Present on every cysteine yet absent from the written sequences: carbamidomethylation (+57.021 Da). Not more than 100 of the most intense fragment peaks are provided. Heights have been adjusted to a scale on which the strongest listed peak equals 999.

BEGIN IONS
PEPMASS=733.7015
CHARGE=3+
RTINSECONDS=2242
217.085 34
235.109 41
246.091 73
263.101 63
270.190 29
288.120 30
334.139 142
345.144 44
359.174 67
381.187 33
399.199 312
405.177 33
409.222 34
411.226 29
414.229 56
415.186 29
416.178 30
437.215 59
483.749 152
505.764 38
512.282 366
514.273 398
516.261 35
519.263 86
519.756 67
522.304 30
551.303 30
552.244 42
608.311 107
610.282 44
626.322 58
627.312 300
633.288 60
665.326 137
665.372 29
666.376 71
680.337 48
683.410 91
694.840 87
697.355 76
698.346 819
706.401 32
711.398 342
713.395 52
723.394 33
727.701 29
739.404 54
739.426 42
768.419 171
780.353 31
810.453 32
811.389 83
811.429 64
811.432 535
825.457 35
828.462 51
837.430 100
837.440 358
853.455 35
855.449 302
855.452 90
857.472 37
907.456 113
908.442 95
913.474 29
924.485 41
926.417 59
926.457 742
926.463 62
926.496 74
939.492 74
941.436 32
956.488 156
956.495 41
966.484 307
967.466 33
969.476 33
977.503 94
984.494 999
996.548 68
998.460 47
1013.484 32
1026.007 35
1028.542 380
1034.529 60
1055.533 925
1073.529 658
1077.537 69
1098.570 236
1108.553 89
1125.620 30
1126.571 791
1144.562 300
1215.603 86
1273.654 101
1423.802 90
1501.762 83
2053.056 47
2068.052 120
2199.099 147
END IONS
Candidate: MNLRPVGSEAAFDLADLHDK
Estimated probability: 0.99
Other candidates: none
Modifications: none
Molecular formula: C95H151N27O31S
Calculated monoisotopic mass: 2198.0790 Da
Mass error: +1.7 ppm
Bond coverage: 16 of 19
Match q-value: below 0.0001
Taxon: Caulobacter vibrioides
Residues the ladder does not order: R4-V6, D19-K20
What each peak is: internal FD-CO = 235.11, b2 = 246.09, internal FD = 263.10, internal SEA = 288.12, internal AFD = 334.14, b3 = 359.17, y3-H2O = 381.19, y3 = 399.20, internal AAFD = 405.18, internal DLAD = 415.19, internal ADLH = 437.22, b9-H2O++ = 483.75, y4 = 512.28, b10-H2O++ = 519.26, b10-NH3++ = 519.76, y11++ = 608.31, y5-NH3 = 610.28, y5 = 627.31, y6-H2O = 680.34, b13++ = 694.84, y6 = 698.35, b6 = 711.40, precursor-H2O+++ = 727.70, b7 = 768.42, y7 = 811.43, b8-H2O = 837.44, b8 = 855.45, y8-H2O = 908.44, y8 = 926.46, a9 = 956.50, b9-H2O = 966.48, b9-NH3 = 967.47, b18++ = 969.48, y18++ = 977.50, b9 = 984.49, y19-NH3++ = 1026.01, y19++ = 1034.53, b10 = 1055.53, y9 = 1073.53, a11 = 1098.57, b11-H2O = 1108.55, b11 = 1126.57, y10 = 1144.56, y11 = 1215.60, b14 = 1501.76, y19 = 2068.05, precursor = 2199.10

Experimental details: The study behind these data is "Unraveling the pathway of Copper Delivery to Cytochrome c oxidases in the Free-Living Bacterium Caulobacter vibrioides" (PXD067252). Sample from Caulobacter vibrioides NA1000. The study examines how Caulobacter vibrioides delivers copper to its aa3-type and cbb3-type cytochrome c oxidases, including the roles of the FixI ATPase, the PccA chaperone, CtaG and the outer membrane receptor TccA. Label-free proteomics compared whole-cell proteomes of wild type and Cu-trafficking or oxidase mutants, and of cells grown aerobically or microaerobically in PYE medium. Washed cell pellets lysed by pressure disruption with 0.01% SDS; FASP with DTT/iodoacetamide and overnight trypsin digestion; nanoElute C18 25 cm nano-LC coupled to timsTOF Pro, DDA-PASEF, Mascot search. Conditions of this sample: strain: NA1000; material: whole cells. Enzymatic digestion was performed using trypsin. Data were collected on timsTOF Pro.